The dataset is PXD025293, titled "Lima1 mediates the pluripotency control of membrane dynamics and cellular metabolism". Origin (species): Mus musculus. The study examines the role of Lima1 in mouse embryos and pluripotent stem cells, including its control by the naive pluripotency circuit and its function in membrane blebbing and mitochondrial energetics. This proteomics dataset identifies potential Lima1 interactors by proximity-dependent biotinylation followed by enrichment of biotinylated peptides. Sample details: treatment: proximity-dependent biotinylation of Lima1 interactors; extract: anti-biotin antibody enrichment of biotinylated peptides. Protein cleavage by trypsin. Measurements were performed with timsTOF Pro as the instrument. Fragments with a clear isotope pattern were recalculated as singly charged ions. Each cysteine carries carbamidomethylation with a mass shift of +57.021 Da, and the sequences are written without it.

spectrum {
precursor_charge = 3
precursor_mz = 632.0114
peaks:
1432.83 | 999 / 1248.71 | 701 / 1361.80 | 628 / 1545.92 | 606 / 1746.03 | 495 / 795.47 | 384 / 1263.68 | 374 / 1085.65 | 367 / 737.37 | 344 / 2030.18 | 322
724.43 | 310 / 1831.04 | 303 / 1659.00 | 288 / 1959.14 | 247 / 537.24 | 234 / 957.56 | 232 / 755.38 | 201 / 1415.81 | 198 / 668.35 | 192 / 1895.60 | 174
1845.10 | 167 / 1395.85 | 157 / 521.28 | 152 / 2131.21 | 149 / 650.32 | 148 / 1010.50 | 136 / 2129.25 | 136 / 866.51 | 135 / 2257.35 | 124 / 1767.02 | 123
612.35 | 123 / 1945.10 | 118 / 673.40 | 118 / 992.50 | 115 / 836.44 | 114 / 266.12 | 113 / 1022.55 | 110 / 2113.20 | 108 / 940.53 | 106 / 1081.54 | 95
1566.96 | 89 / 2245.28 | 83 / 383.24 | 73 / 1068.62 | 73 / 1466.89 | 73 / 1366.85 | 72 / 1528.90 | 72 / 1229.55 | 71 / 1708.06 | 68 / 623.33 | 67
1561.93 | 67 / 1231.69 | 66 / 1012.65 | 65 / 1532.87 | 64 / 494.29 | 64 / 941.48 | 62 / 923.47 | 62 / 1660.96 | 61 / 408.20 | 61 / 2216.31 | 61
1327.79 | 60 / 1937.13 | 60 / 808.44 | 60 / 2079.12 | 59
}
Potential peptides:
  NVHGIFSVSSAALVEVHK | confident
Modifications: none | Formula: C85H136N24O25 | Monoisotopic mass: 1893.0108 Da | Protein match: Heat shock 70 kDa protein 4 (Hspa4, Q61316) | Residues: 485-502 | Taxon: Mus musculus | Cleavage: one end was not made by the enzyme | Order not shown by the fragments: N1-G4, V8-S9, L13-E15, V16-K18
Fragment annotation: [(383.24, "y3"), (408.20, "b4"), (521.28, "b5"), (668.35, "b6"), (724.43, "y6"), (737.37, "b7-H2O"), (755.38, "b7"), (795.47, "y7"), (836.44, "b8-H2O"), (866.51, "y8"), (923.47, "b9-H2O"), (941.48, "b9"), (1010.50, "b10-H2O"), (1022.55, "y10-H2O"), (1081.54, "b11-H2O")]